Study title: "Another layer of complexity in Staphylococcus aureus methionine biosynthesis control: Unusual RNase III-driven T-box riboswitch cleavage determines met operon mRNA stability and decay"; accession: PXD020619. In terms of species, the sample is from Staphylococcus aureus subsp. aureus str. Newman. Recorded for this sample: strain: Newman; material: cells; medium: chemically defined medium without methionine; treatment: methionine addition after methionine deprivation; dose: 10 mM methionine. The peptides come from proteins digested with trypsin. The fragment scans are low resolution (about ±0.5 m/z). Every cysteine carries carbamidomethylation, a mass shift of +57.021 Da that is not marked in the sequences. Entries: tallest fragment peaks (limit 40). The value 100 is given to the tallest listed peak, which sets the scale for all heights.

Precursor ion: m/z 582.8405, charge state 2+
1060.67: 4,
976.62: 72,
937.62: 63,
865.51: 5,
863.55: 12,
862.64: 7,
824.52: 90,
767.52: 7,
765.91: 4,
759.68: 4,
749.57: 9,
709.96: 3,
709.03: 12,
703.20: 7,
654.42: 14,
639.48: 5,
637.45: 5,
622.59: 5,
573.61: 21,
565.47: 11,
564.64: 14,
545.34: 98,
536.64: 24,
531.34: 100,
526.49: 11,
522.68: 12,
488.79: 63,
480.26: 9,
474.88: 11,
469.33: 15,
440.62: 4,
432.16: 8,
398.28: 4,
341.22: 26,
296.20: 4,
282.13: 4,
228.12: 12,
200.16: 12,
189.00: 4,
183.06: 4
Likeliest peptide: NLIGLQSHLLG
Posterior probability: 99%
Elemental formula: C52H89N15O15
Calculated mass: 1163.6663 Da
Matched intensity: 65%
Cleavages seen: 8 of 10
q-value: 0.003
Annotation:
526.49,y(5)
654.42,y(6)
767.52,y(7)
824.52,y(8)
937.62,y(9)
469.33,y(9)++
228.12,b(2)
341.22,b(3)
398.28,b(4)
639.48,b(6)
863.55,b(8)
976.62,b(9)
488.79,b(9)++
545.34,b(10)++
637.45,y(6)-NH3
749.57,y(7)-H2O
200.16,a(2)